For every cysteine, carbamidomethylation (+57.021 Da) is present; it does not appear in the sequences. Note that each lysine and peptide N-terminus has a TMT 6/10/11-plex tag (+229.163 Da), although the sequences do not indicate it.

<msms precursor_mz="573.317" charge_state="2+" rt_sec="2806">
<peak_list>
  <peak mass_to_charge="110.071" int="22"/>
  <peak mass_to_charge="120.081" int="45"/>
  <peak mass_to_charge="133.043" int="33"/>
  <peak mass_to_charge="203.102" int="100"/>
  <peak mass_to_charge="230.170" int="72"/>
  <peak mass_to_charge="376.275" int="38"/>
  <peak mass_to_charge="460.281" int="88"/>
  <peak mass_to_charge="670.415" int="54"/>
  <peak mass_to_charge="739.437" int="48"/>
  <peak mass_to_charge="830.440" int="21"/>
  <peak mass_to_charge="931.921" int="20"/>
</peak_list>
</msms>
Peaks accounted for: 203.102 = y2 +PS; 460.281 = b2 +VM; 670.415 = b4 +PI; 830.440 = b5 +C; 133.043 = imm C(cam); 230.170 = tag ion
Ranking:
* VMPICLPS [99%]
Chemical formula: C48[13C]4H89N10[15N]O13S2
Observed mass: 1144.619 Da
Specificity: one end was not made by the enzyme
Residues the ladder does not order: V1-M2, P3-I4, P7-S8

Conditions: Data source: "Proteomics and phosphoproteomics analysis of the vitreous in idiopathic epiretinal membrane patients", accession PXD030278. Origin (species): Homo sapiens. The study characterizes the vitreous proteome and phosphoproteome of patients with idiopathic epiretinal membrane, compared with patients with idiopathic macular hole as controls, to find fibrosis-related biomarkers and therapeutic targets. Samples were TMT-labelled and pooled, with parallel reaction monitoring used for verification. Sample details: material: vitreous humor. Digestion: trypsin. Spectra were acquired by HCD fragmentation; the instrument was Orbitrap Exploris 480.